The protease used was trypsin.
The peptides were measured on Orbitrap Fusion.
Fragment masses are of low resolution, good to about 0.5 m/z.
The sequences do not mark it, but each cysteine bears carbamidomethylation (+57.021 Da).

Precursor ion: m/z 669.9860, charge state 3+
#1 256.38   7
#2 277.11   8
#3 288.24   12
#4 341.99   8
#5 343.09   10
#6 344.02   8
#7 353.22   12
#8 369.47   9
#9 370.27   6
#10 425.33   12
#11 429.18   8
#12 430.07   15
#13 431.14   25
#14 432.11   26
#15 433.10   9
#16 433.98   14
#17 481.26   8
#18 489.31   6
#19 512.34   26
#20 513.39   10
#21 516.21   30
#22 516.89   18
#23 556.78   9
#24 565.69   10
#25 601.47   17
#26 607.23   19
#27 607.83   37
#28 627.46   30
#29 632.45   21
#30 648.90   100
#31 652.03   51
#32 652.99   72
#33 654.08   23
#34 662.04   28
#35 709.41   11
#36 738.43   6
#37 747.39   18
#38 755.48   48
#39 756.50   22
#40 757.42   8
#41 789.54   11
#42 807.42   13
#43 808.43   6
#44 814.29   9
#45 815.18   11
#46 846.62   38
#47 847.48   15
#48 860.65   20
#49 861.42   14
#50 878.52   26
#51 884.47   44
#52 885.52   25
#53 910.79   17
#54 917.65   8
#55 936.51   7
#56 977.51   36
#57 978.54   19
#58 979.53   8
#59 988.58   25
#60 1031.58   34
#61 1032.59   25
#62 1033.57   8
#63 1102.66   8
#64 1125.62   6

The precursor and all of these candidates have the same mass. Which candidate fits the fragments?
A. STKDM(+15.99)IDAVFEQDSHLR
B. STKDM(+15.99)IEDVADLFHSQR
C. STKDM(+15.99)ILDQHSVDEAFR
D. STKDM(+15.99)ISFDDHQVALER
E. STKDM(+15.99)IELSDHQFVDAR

A = STKDM(+15.99)IDAVFEQDSHLR.

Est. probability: 99%
Peak labels: [(288.24, "y2"), (425.33, "y3"), (489.31, "b9(2+)"), (512.34, "y4"), (513.39, "y4+i"), (516.21, "y8(2+)"), (601.47, "y10(2+)"), (627.46, "y5 or b11(2+)"), (738.43, "y6-17"), (755.48, "y6"), (756.50, "y6+i"), (807.42, "b7"), (808.43, "b7+i"), (846.62, "y14(2+)"), (878.52, "b8"), (884.47, "y7"), (885.52, "y7+i"), (910.79, "y15(2+)"), (917.65, "b16(2+)"), (977.51, "b9"), (978.54, "b9+i"), (1031.58, "y8"), (1032.59, "y8+i")]